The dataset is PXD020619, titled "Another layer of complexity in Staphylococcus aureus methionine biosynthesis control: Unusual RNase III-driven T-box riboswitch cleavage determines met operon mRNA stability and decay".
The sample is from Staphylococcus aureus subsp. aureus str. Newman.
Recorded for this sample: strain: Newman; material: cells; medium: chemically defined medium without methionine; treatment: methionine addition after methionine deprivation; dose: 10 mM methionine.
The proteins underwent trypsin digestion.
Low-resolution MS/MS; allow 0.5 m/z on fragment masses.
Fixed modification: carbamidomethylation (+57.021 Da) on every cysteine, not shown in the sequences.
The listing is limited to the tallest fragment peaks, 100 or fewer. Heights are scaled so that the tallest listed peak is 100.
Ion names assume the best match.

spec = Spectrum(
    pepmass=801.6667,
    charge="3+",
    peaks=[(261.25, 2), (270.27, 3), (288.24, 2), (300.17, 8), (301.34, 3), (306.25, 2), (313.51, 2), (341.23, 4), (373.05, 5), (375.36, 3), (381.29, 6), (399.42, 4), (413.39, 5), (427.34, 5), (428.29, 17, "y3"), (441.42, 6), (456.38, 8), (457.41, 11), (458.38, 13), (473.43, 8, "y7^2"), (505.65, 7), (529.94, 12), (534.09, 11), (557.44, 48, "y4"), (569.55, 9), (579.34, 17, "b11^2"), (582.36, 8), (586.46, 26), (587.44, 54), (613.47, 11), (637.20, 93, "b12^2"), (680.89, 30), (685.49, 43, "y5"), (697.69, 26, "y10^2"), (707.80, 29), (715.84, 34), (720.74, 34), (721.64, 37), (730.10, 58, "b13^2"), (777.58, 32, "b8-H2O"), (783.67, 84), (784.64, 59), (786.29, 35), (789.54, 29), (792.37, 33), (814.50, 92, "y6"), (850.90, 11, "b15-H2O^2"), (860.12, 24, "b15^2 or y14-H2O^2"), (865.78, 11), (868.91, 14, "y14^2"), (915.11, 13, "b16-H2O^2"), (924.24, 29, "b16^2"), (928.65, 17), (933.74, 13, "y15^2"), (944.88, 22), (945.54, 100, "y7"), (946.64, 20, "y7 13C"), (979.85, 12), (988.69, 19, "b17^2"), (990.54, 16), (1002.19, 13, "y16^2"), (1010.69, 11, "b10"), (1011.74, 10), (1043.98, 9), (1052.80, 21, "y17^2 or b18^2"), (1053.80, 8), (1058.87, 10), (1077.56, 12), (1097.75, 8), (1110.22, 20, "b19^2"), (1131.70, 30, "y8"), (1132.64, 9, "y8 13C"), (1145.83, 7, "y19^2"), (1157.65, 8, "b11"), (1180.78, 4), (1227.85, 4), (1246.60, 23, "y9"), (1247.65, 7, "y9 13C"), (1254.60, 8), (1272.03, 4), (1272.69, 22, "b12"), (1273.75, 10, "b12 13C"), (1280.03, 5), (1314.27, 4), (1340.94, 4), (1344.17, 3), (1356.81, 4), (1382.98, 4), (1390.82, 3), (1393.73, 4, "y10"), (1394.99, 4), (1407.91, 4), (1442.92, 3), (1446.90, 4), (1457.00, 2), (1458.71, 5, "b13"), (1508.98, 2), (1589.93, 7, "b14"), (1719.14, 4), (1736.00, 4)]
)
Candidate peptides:
- IGETHEGASQM[+15.9949]DWMEQEQDR[+10.0083] (0.99)
PTMs: oxidation on M11 and a heavy SILAC label on R20 | Calculated monoisotopic mass: 2401.9779 Da | Mass error: +0.2 ppm | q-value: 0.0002 | From protein: Elongation factor G (fusA, A6QEJ9) | Precursor neutral mass: 2401.978 Da | Order taken from the database: G2-T4, G7-Q10, Q18-D19